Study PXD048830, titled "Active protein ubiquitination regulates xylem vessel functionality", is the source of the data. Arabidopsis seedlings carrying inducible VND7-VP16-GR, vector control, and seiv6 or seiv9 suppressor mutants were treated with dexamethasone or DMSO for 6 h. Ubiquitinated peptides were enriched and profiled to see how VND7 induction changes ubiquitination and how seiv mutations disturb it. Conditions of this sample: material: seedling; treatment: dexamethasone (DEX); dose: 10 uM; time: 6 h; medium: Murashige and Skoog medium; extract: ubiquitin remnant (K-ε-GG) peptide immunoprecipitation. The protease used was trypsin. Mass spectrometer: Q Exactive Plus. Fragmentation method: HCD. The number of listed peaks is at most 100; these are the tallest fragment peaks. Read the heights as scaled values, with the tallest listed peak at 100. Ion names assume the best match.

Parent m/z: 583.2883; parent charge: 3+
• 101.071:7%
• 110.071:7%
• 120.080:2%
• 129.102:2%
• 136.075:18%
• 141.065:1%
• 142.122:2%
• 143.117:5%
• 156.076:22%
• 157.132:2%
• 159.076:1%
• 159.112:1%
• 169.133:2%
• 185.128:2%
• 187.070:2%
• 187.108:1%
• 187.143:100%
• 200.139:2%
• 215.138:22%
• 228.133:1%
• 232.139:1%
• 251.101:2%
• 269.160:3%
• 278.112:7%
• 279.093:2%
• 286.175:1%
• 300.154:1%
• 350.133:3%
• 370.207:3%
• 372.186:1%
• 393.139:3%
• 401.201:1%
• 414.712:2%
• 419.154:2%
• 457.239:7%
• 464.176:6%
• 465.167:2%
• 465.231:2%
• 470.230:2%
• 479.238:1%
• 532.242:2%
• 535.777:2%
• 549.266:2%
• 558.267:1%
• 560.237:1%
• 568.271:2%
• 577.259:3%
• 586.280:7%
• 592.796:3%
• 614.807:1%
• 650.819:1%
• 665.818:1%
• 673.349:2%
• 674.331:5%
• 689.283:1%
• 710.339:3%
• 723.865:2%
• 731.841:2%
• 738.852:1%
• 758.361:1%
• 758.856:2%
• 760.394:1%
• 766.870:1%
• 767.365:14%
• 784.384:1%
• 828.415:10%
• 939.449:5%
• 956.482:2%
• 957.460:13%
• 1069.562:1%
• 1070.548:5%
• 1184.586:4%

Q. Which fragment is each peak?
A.
a2 187.14
y1 156.08
b2 215.14
imm. Y 136.08
y12^2+ 767.37
y6 828.42
imm. Q 101.07
y5 586.28
imm. H 110.07
y4 457.24
y7-NH3 939.45
y10^2+ 674.33
y9 1184.59
int(ADY) 350.13
y2 269.16
y9^2+ 592.80
y3 370.21
y5-H2O 568.27
y11^2+ 731.84
int(AD) 187.07
y7 956.48
y7-NH3^2+ 470.23
y12-H2O^2+ isotope 758.86
int(LA-CO) 157.13
y6^2+ 414.71
int(LA) 185.13
y8 1069.56
int(AD-CO) 159.08
y10-NH3^2+ 665.82
b4 401.20
b3 286.18
y12-H2O^2+ 758.36
int(LAD) 300.15
int(K[GG]E) 372.19

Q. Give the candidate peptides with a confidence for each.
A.
1. TLADYDIQK[GG]ESTLH (confidence 0.99)

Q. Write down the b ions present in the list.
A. b2, b3 and b4.